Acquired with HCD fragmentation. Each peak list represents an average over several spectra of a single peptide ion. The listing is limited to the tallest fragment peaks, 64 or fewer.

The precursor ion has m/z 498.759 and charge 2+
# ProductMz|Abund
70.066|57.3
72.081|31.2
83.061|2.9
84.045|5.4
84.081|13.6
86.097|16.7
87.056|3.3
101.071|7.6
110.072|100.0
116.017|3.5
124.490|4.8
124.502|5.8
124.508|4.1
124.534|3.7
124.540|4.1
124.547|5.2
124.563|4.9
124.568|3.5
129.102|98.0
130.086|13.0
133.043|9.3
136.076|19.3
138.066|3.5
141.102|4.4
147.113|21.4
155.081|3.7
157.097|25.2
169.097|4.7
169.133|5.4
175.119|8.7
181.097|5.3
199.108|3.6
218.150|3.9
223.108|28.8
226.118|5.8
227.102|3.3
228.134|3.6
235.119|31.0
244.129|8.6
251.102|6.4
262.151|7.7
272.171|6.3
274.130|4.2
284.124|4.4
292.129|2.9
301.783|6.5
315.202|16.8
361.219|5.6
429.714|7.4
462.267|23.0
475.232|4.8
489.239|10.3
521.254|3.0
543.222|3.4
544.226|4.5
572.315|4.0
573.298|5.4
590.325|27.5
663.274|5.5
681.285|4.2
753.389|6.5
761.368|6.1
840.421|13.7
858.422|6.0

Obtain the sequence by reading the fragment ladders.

The precursor has m/z 498.759 and charge 2+, which gives a neutral mass of 995.503 Da.

y series from the C-terminal end, starting value H2O + H+ (19.018):
y1 175.119: +156.101 = R
y2 262.151: +87.032 = S
y3 361.219: +99.068 = V
y4 462.267: +101.048 = T
y5 590.325: +128.058 = Q
y6 753.389: +163.064 = Y
y7 840.421: +87.032 = S
Spacing between the final y ion and MH+: 156.09 = a gap consistent with R, or G + V

The b ladder begins at 1.007 (a proton) and is read from the N-terminus:
b? 157.097: +156.090 = a gap consistent with R, or G + V
b? 244.129: +87.032 = S

From these steps alone: <156.090>SYQTVSR.

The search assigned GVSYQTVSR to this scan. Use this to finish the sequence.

156.090 Da is GV, whose residues add up to 156.090.
Peptide mass: 995.504 Da (calculated).

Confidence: 99%
Peak identities: y1 = 175.119, y2 = 262.151, y3 = 361.219, y4 = 462.267, y5 = 590.325, y6 = 753.389, y7 = 840.421, b2 = 157.097, b3 = 244.129, y5-H2O = 572.315, y5-NH3 = 573.298, b3-H2O = 226.118, a2 = 129.102, V immonium = 72.081, Q-NH3 immonium = 84.045, Q immonium = 101.071, Y immonium = 136.076